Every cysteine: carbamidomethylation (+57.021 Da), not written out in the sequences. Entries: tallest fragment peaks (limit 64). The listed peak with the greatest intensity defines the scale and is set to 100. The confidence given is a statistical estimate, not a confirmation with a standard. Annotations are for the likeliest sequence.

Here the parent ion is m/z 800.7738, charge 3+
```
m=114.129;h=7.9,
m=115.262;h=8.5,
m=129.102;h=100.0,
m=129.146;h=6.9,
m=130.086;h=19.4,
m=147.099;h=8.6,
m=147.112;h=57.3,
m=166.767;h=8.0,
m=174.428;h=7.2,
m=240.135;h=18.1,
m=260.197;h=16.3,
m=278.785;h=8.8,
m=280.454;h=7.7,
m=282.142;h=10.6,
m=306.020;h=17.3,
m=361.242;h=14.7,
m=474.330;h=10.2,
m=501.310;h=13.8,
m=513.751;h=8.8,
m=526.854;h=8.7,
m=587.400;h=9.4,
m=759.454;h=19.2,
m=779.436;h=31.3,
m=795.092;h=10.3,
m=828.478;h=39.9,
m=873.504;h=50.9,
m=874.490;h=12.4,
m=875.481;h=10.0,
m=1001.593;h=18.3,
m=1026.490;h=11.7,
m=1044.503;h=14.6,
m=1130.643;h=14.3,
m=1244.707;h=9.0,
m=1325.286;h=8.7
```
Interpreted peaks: 147.112 y1 +K; 260.197 y2 +L; 361.242 y3 +T; 474.330 y4 +L; 759.454 y7 +GDI; 873.504 y8 +N; 1001.593 y9 +K; 501.310 y9(2+); 1130.643 y10 +E; 828.478 y15(2+); 282.142 b3 +(pyro)-QVA; 1044.503 b10; 129.102 y1-H2O; 130.086 y1-NH3; 1026.490 b10-H2O; 513.751 b10-H2O(2+); 779.436 precursor-CH4SO(3+); 795.092 precursor-NH3(3+)
Top hit: (pyro)-QVASM(ox)TKPTTIIEKNGDILTLK, 99%
Calculated mass: 2399.2982 Da
Matched intensity: 75%
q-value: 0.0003
Organism: Homo sapiens
Order not shown by the fragments: Q1-A3, S4-K7, P8-T10, G16-I18

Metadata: This sample is of Homo sapiens origin. Sample details: run type: fraction series; material: kidney cortex biopsy, pooled; fraction: gel slice 23. Proteolysis: trypsin. Data were collected on Q Exactive HF.